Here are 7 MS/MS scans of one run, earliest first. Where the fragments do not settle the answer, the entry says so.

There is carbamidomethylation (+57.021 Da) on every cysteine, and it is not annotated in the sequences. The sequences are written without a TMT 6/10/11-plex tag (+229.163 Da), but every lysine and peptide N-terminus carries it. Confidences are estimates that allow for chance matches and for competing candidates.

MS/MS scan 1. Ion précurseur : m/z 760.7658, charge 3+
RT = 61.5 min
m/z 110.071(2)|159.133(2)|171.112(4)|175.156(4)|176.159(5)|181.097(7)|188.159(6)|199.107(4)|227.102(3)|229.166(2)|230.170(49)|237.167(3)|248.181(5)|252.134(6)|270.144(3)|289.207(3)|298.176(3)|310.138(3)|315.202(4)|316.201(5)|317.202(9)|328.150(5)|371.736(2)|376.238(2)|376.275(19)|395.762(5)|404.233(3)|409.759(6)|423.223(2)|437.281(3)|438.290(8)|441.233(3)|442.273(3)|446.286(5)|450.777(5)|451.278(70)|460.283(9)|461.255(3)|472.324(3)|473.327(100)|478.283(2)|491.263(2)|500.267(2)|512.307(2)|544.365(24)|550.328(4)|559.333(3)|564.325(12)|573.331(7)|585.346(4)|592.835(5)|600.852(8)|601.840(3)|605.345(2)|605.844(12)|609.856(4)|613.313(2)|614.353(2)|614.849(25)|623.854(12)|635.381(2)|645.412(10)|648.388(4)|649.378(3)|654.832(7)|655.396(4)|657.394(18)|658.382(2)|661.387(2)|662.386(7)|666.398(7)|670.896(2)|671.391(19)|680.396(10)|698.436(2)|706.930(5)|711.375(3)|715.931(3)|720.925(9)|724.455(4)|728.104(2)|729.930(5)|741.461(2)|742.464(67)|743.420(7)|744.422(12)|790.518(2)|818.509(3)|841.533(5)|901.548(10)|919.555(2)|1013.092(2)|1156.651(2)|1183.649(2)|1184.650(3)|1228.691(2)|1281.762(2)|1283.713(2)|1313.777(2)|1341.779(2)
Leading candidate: SSGKT[Phospho]PETLVPTAPK
Match probability: 0.99
Formula: C90[13C]12H174N20[15N]3O32P; Cleavages seen: 12 of 14; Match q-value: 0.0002; Measured neutral mass: 2279.276 Da
Assigned peaks:
- internal-PT-CO, 171.112
- internal-PT-H2O, 181.097
- internal-PT, 199.107
- internal-PE, 227.102
- cleaved tag, 230.170
- y2^2, 237.167
- internal-PTA-H2O, 252.134
- internal-PTA, 270.144
- a1, 289.207
- internal-VPT, 298.176
- internal-PET-H2O, 310.138
- b1, 317.202
- internal-PET, 328.150
- y5^2, 371.736
- a2, 376.238
- y1, 376.275
- b2, 404.233
- b4^2, 409.759
- internal-PETL, 441.233
- b5-H3PO4^2, 451.278
- b3, 461.255
- y2, 473.327
- b5-H2O^2, 491.263
- b5^2, 500.267
- y3, 544.365
- b7-H3PO4^2, 564.325
- b7^2, 613.313
- b8-H3PO4^2, 614.849
- y4, 645.412
- b8-H2O^2, 654.832
- b9-H3PO4^2, 671.391
- b9-H2O^2, 711.375
- b10-H3PO4^2, 720.925
- y5-H2O, 724.455
- parent-H3PO4^3, 728.104
- y5, 742.464
- a4, 790.518
- b4, 818.509
- y6, 841.533
- b5-H3PO4, 901.548
- b8-H3PO4, 1228.691
- y10, 1281.762
- b9-H3PO4, 1341.779

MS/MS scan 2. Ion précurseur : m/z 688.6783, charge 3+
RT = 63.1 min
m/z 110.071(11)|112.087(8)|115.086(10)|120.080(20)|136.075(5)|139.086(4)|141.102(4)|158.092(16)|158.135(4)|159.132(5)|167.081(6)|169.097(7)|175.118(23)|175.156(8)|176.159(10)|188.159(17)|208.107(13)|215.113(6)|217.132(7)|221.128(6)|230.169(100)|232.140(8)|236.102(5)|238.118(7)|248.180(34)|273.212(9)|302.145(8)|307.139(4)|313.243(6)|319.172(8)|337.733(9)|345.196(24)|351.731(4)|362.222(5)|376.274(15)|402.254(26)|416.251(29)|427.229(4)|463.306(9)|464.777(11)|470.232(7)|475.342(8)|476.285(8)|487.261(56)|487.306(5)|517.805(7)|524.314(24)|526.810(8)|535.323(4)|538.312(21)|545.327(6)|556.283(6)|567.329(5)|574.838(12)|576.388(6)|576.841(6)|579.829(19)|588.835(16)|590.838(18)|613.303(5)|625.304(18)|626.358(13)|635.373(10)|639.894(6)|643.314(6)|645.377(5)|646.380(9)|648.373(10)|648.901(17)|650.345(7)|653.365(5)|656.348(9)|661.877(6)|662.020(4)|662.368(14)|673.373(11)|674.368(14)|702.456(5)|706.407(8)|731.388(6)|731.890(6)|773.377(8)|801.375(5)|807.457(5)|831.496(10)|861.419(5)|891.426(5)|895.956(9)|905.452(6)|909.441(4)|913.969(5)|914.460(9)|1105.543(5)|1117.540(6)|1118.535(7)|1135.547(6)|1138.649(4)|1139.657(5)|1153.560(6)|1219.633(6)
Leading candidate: DKEPFTFSS[Phospho]PASGR
Match probability: 0.95
Formula: C83[13C]8H141N20[15N]2O30P; Cleavages seen: 11 of 13; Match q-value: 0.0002; Measured neutral mass: 2063.013 Da
Assigned peaks:
- immonium R-NH3, 112.087
- immonium F, 120.080
- y1-NH3, 158.092
- y1, 175.118
- y2-NH3, 215.113
- cleaved tag, 230.169
- y2, 232.140
- y3-NH3, 302.145
- y3, 319.172
- b1, 345.196
- b2^2, 351.731
- b3^2, 416.251
- b4^2, 464.777
- y5-NH3, 470.232
- y5, 487.261
- b5^2, 538.312
- y6-H3PO4, 556.283
- b6-H2O^2, 579.829
- b6^2, 588.835
- y7-H3PO4, 643.314
- b7-H2O^2, 653.365
- b7^2, 662.368
- b2, 702.456
- b3, 831.496
- y9-H3PO4, 891.426
- y11-H3PO4, 1135.547

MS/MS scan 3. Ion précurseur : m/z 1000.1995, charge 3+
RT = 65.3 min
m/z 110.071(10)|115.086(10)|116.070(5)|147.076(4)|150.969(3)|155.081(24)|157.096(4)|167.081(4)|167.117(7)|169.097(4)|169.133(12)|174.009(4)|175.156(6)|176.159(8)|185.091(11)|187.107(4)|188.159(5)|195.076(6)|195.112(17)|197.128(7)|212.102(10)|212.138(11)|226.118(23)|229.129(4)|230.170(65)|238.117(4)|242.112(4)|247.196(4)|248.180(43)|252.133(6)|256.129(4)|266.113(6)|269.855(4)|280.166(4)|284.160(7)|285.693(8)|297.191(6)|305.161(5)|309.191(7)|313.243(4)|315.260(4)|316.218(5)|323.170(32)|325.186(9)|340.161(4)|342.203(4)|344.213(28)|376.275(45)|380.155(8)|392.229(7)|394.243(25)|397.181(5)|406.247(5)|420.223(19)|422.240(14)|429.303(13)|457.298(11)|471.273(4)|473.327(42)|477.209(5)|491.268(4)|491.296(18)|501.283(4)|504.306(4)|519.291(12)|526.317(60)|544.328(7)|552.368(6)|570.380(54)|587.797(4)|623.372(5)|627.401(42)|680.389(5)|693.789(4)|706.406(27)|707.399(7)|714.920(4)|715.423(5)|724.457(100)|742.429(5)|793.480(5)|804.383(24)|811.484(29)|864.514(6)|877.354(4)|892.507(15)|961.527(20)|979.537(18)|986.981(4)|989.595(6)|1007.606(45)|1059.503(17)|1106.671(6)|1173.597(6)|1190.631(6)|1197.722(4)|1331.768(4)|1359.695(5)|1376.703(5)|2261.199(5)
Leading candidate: NLS[Phospho]PTPASPNQGPPPQVPVSPGPPK
Match probability: 0.50
Competing matches: NLSPT[Phospho]PASPNQGPPPQVPVSPGPPK (0.45)
Same sequence; the site is what is uncertain.
Measured neutral mass: 2997.577 Da
Assigned peaks (top candidate):
- internal-GP, 155.081
- internal-SP-CO, 157.096
- internal-SP-H2O, 167.081
- internal-PP-CO, 167.117
- internal-PA, 169.097
- internal-VP-CO, 169.133
- internal-SP, 185.091
- internal-VS, 187.107
- internal-PP, 195.112
- internal-VP, 197.128
- internal-PN, 212.102
- internal-PQ, 226.118
- cleaved tag, 230.170
- internal-PAS-H2O, 238.117
- internal-SPG, 242.112
- internal-GPP, 252.133
- internal-PAS, 256.129
- internal-PVS, 284.160
- y3^2, 285.693
- a1, 316.218
- internal-PPQ, 323.170
- internal-PQV, 325.186
- internal-PNQ, 340.161
- b1, 344.213
- y1, 376.275
- internal-PNQG, 397.181
- y6^2, 406.247
- internal-PPPQ, 420.223
- internal-PPQV, 422.240
- a2, 429.303
- b2, 457.298
- y2, 473.327
- y8^2, 504.306
- internal-PPPQV, 519.291
- b3-H3PO4, 526.317
- y3-H2O, 552.368
- y3, 570.380
- b4-H3PO4, 623.372
- y4, 627.401
- y12-NH3^2, 706.406
- y12^2, 714.920
- y12^2+i, 715.423
- y5, 724.457
- y6-H2O, 793.480
- b5-H2O, 804.383
- y6, 811.484
- b7-H3PO4, 892.507
- y17^2, 961.527
- b8-H3PO4, 979.537
- y8-H2O, 989.595
- y8, 1007.606
- b8-H2O, 1059.503
- y9, 1106.671
- b10-H3PO4, 1190.631
- y21-NH3, 2261.199

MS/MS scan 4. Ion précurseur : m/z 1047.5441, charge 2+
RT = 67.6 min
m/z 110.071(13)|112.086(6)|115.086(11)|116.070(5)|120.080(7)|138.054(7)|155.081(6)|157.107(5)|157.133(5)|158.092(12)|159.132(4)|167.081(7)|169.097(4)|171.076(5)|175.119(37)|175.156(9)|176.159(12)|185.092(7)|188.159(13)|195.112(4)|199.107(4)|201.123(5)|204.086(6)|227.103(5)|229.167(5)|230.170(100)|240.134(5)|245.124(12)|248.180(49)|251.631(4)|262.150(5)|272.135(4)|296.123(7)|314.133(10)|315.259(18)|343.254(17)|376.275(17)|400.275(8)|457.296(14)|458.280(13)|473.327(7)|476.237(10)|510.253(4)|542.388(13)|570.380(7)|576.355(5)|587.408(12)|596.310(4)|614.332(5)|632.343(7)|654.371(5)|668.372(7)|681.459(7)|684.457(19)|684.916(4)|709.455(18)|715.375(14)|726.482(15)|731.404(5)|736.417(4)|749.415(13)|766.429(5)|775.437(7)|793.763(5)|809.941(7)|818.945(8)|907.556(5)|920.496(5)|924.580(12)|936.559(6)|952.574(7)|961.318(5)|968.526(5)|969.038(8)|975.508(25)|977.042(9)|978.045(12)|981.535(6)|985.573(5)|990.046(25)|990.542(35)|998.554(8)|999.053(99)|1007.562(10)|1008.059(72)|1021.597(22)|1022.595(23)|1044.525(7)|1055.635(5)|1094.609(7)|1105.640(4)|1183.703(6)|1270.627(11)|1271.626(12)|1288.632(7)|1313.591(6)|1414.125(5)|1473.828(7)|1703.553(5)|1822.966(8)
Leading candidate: LGGLRPES[Phospho]PESLTSVSR
Match probability: 0.99
Formula: C83[13C]4H150N24[15N]O32P; Cleavages seen: 10 of 16; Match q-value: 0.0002; Measured neutral mass: 2093.074 Da
Assigned peaks:
- immonium R-NH3, 112.086
- y1-H2O, 157.107
- y1-NH3, 158.092
- y1, 175.119
- cleaved tag, 230.170
- y2-NH3, 245.124
- y2, 262.150
- internal-PES-H2O, 296.123
- internal-PES, 314.133
- a1, 315.259
- b1, 343.254
- b2, 400.275
- b3, 457.296
- a4, 542.388
- b4, 570.380
- b5-NH3, 709.455
- b5, 726.482
- y7-H2O, 731.404
- y7, 749.415
- a7, 924.580
- b7, 952.574
- y9, 975.508
- parent-H3PO4^2, 998.554
- b8-H3PO4, 1021.597
- b8-H3PO4+i, 1022.595
- y10-H3PO4, 1044.525
- y12-H3PO4, 1270.627
- y12-H3PO4+i, 1271.626

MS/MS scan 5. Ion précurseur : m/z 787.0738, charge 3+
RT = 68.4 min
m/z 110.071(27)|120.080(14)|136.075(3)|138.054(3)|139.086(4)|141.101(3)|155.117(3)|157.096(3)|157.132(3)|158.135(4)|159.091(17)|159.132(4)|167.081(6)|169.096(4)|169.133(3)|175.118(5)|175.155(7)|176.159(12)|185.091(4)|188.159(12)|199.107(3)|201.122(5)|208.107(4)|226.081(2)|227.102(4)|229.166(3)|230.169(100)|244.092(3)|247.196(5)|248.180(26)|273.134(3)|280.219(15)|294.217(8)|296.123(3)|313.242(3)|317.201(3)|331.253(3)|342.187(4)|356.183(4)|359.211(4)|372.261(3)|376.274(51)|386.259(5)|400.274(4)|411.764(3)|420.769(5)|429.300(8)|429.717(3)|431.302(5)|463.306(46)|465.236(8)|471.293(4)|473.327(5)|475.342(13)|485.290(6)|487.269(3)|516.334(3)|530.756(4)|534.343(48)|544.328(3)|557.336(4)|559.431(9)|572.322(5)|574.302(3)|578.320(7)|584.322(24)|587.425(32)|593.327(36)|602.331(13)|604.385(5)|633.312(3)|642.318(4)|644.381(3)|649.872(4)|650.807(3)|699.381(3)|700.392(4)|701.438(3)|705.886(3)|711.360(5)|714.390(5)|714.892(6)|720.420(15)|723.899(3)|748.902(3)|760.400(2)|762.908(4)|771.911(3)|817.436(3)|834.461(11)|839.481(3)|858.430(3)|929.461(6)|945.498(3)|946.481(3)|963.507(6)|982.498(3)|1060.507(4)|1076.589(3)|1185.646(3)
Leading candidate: KPSS[Phospho]ETDIENWASK
Match probability: 0.95
Competing matches: KPS[Phospho]SETDIENWASK (0.05)
Same sequence; the site is what is uncertain.
Formula: C92[13C]12H167N21[15N]3O35P; Cleavages seen: 10 of 13; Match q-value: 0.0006; Measured neutral mass: 2358.200 Da
Assigned peaks (top candidate):
- immonium W, 159.091
- cleaved tag, 230.169
- b1^2, 294.217
- y1, 376.274
- b3^2, 386.259
- b4-H3PO4^2, 420.769
- y2, 463.306
- b5-H3PO4^2, 485.290
- y3-H2O, 516.334
- y3, 534.343
- a1, 559.431
- b1, 587.425
- b7-H3PO4^2, 593.327
- b7-H2O^2, 633.312
- b7^2, 642.318
- b8-H3PO4^2, 649.872
- y10^2, 711.360
- b9-H3PO4^2, 714.390
- b9-H3PO4^2+i, 714.892
- y4, 720.420
- y5-NH3, 817.436
- y5, 834.461
- y6-H2O, 945.498
- y6-NH3, 946.481
- y6, 963.507
- y7, 1076.589
- b7-H3PO4, 1185.646

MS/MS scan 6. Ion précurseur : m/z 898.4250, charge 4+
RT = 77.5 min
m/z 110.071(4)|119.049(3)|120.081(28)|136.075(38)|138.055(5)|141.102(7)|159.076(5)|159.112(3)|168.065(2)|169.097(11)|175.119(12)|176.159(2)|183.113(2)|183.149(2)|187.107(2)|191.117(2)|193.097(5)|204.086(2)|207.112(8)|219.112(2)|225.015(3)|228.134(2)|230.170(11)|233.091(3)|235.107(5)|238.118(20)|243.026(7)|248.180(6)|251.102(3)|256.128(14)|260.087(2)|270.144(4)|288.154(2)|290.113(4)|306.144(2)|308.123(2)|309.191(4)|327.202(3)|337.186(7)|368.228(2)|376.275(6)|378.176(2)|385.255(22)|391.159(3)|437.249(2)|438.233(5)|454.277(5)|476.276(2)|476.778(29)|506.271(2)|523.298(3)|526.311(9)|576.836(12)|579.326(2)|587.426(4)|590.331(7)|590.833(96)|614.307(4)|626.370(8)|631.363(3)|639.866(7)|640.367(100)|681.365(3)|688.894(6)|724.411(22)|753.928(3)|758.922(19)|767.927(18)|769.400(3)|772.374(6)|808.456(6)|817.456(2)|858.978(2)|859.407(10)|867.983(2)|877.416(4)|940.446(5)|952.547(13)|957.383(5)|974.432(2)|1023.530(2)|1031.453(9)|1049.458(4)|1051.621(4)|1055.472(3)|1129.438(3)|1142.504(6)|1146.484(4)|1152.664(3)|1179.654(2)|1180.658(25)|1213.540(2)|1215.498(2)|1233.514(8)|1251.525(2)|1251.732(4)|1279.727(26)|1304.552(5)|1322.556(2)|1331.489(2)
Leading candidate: KYSDVEVPASVTGYSFASDGDSGTCS[Phospho]PLR
Match probability: 0.98
Formula: C146[13C]8H239N36[15N]2O56PS; Cleavages seen: 15 of 28; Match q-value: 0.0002; Measured neutral mass: 3589.671 Da
Assigned peaks:
- immonium F, 120.081
- immonium Y, 136.075
- internal-PA-CO, 141.102
- internal-AS, 159.076
- internal-SV-CO, 159.112
- internal-PA, 169.097
- y1, 175.119
- internal-SV, 187.107
- internal-FA-CO, 191.117
- internal-SF-CO, 207.112
- internal-FA, 219.112
- cleaved tag, 230.170
- internal-YS-H2O, 233.091
- internal-SF, 235.107
- internal-PAS-H2O, 238.118
- internal-YS, 251.102
- internal-PAS, 256.128
- internal-SDG, 260.087
- internal-SVT-H2O, 270.144
- internal-SVT, 288.154
- internal-GYS-H2O, 290.113
- internal-SFA, 306.144
- internal-GYS, 308.123
- y3-NH3, 368.228
- y3, 385.255
- y4-H3PO4, 454.277
- b4^2, 476.778
- b5^2, 526.311
- b1, 587.426
- b6^2, 590.833
- y5-H3PO4, 614.307
- b7-H2O^2, 631.363
- b7^2, 640.367
- b8^2, 688.894
- b9^2, 724.411
- b10-H2O^2, 758.922
- b10^2, 767.927
- y7-H3PO4, 772.374
- b11-H2O^2, 808.456
- b11^2, 817.456
- b12-H2O^2, 858.978
- y8-H3PO4, 859.407
- b12^2, 867.983
- b4, 952.547
- y8, 957.383
- y9-H3PO4, 974.432
- y10-H3PO4, 1031.453
- b5, 1051.621
- y10, 1129.438
- y11-H3PO4, 1146.484
- a6, 1152.664
- b6, 1180.658
- y12-H3PO4, 1233.514
- a7, 1251.732
- b7, 1279.727
- y13-H3PO4, 1304.552
- y12, 1331.489

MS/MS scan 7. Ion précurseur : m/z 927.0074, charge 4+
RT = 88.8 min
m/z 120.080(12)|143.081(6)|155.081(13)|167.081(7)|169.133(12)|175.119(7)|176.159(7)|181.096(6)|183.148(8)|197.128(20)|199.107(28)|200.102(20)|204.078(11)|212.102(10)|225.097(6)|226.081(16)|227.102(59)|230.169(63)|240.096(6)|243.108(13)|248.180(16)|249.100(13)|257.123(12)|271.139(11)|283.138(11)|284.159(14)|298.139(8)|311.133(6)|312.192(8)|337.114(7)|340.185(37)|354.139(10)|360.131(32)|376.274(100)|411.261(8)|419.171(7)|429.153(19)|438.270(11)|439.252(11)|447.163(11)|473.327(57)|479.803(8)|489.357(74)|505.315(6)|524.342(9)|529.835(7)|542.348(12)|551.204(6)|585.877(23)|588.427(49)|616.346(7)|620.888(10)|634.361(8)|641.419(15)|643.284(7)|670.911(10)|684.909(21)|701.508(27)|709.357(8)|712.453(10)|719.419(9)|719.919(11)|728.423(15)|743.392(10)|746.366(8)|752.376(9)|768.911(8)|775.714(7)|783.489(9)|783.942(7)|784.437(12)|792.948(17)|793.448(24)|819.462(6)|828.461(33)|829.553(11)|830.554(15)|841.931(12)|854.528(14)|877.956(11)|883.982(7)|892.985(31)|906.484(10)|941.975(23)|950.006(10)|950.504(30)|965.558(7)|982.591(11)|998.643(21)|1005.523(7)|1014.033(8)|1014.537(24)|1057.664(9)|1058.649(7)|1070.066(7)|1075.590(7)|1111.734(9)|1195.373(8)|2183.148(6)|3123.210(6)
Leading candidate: IKEEVLS[Phospho]ESEAENQQAGAAALAPEIVIK
Match probability: 0.95
Formula: C151[13C]12H274N36[15N]3O55P; Cleavages seen: 13 of 27; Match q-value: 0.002; Measured neutral mass: 3704.000 Da
Assigned peaks:
- internal-AGA, 200.102
- cleaved tag, 230.169
- internal-QAG, 257.123
- internal-AGAA, 271.139
- internal-APE, 298.139
- internal-PEI, 340.185
- y1, 376.274
- internal-PEIV, 439.252
- b4^2, 479.803
- y2, 489.357
- b6^2, 585.877
- y3, 588.427
- internal-KEE, 616.346
- b8-H3PO4^2, 684.909
- y4, 701.508
- b9-H3PO4^2, 728.423
- b10-H3PO4^2, 792.948
- b10-H3PO4^2+i, 793.448
- b11-H3PO4^2, 828.461
- b3, 829.553
- y5, 830.554
- b10^2, 841.931
- b12-H3PO4^2, 892.985
- b12^2, 941.975
- b13-H3PO4^2, 950.006
- y7, 998.643
- b14-H3PO4^2, 1014.033
- b5, 1057.664
- y8, 1111.734

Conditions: The biological source of the sample is Homo sapiens. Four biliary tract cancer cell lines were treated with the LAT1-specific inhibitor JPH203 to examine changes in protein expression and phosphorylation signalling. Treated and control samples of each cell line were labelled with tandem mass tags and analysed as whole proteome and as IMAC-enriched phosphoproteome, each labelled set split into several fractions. Recorded for this sample: strain: KKU-213; material: biliary tract cancer cells; extract: IMAC phosphopeptide enrichment. The proteins underwent trypsin digestion. Acquisition was done on Q Exactive.